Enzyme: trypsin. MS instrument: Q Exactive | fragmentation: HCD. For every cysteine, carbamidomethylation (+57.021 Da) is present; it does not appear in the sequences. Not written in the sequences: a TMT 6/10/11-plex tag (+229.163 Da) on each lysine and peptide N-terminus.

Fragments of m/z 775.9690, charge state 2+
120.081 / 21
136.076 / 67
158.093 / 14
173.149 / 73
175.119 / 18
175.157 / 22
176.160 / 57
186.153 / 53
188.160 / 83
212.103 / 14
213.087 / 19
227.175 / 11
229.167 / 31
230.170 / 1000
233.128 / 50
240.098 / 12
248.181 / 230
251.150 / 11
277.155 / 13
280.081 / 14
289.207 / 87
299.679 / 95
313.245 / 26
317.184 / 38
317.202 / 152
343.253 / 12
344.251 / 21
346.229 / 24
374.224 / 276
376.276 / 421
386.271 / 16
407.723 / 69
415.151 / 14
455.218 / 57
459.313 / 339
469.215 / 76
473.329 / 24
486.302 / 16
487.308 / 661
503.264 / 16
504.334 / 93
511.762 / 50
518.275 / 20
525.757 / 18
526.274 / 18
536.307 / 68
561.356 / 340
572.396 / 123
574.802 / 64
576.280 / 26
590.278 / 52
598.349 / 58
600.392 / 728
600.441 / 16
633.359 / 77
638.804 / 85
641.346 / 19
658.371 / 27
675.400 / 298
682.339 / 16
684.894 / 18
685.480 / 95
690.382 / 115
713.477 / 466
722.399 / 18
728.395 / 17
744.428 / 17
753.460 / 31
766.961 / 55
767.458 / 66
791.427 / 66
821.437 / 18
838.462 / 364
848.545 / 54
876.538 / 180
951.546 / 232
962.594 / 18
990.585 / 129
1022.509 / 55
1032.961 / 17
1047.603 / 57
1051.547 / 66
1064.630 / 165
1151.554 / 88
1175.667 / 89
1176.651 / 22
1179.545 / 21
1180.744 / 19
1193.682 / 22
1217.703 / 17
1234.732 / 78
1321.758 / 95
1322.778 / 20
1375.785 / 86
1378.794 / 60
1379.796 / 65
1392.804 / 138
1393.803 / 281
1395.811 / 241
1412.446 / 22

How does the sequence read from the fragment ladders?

Converting the precursor at m/z 775.9690 (2+) to neutral mass gives 1549.923 Da.

y series from the C-terminal end, starting value H2O + H+ (19.018):
y1 376.276: +357.258 = K(+229.16)
y2 504.334: +128.058 = Q
y3 561.356: +57.022 = G
y4 675.400: +114.044 = N
y5 838.462: +163.062 = Y
y6 951.546: +113.084 = L/I
y7 1064.630: +113.084 = L/I
y9 1234.732: +170.102 = a gap (could be A + V, or G + L/I, in either order)
From the final y ion to the whole peptide (MH+): 316.20 = S with the terminal +229.16

b ladder as read from the N-terminus, with a proton (1.007) as the base:
b1 317.202: +316.195 = S with the terminal +229.16
b2 374.224: +57.022 = G
b3 487.308: +113.084 = L/I
b4 600.392: +113.084 = L/I
b5 713.477: +113.085 = L/I
b6 876.538: +163.061 = Y
b7 990.585: +114.047 = N
b8 1047.603: +57.018 = G
b9 1175.667: +128.064 = Q
From the final b ion to the whole peptide (MH+ minus water): 357.25 = K(+229.16)

For the matched peptide, SGLLLYNGQK, the calculated mass is 1549.923 Da. The mass differences alone cannot distinguish L from I.

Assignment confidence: very strong, 99%
Peak annotations:
  230.17 whole tag
  600.39 b4
  487.31 b3
  713.48 b5
  376.28 y1
  838.46 y5
  561.36 y3
  459.31 a3
  675.40 y4
  374.22 b2
  951.55 y6
  876.54 b6
  1064.63 y7
  317.20 b1
  990.59 b7
  572.40 a4
  685.48 a5
  504.33 y2
  1175.67 b9
  289.21 a1
  1234.73 y9
  136.08 immonium Y
  767.46 p-17^2+
  1047.60 b8
  766.96 p-18^2+
  848.55 a6
  658.37 y4-17
  346.23 a2
  821.44 y5-17
  962.59 a7
  1217.70 y9-17
  277.16 int LY
  227.18 int LL